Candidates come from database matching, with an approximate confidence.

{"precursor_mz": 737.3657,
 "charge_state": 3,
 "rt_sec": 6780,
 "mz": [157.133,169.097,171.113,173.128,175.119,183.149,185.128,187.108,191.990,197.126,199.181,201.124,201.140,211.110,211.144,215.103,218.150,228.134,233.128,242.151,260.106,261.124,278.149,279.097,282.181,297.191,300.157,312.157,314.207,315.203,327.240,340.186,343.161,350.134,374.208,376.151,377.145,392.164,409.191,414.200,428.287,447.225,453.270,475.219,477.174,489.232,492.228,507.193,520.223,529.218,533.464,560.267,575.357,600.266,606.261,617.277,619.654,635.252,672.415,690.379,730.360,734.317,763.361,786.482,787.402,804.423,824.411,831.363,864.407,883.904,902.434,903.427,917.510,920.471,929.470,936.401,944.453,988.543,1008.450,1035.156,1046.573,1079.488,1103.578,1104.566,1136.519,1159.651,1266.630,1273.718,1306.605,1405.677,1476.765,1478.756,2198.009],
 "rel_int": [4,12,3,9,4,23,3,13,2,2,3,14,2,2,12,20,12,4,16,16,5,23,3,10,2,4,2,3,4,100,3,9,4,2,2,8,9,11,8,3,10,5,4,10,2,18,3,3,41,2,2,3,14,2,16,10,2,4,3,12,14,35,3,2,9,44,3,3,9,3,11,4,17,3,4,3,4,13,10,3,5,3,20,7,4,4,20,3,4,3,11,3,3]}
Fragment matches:
ion	m/z
y2 +AK	218.150
y3 +P	315.203
y4 +L	428.287
y5 +F	575.357
y6 +D	690.379
y7 +N	804.423
y8 +L	917.510
y9 +A	988.543
y10 +D	1103.578
y11 +Y	1266.630
y13 +PL	1476.765
b2 +VD	215.103
b3 +P	312.157
b4 +Y	475.219
b5 +M	606.261
b6 +Q	734.317
b7 +P	831.363
b8 +L	944.453
y2-NH3	201.124
y3-H2O	297.191
y7-NH3	787.402
a2	187.108
a4	447.225
int. AL-CO	157.133
int. PA	169.097
int. PL-CO	183.149
int. AL	185.128
int. PL	211.144
int. LN	228.134
int. PY-CO	233.128
int. MQ	260.106
int. PY	261.124
int. YD	279.097
int. LPA	282.181
int. DAL	300.157
int. LND	343.161
int. YDA	350.134
int. PLY	374.208
int. DPY	376.151
int. NDF	377.145
int. PYM	392.164
int. DALN	414.200
int. PLYD	489.232
int. DPYM	507.193
int. PYMQ	520.223
int. PLYDA	560.267
int. PYMQP	617.277
int. PYMQPL	730.360
Call: VDPYMQPLYDALNDFLPAK (firm, 99%)
Modifications: none
Calculated mass: 2209.0765 Da
Matched intensity: 77%
Taxon: Paracoccus denitrificans
Measured neutral mass: 2209.075 Da
Residues the ladder does not order: V1-D2, A18-K19

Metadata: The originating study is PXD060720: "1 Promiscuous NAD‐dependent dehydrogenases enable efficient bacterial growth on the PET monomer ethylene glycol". The sample derives from Paracoccus denitrificans SD1. Recorded for this sample: material: cells. Digestion of the proteins employed trypsin. Mass spectrometer: Orbitrap Exploris 480. Fragmentation method: HCD.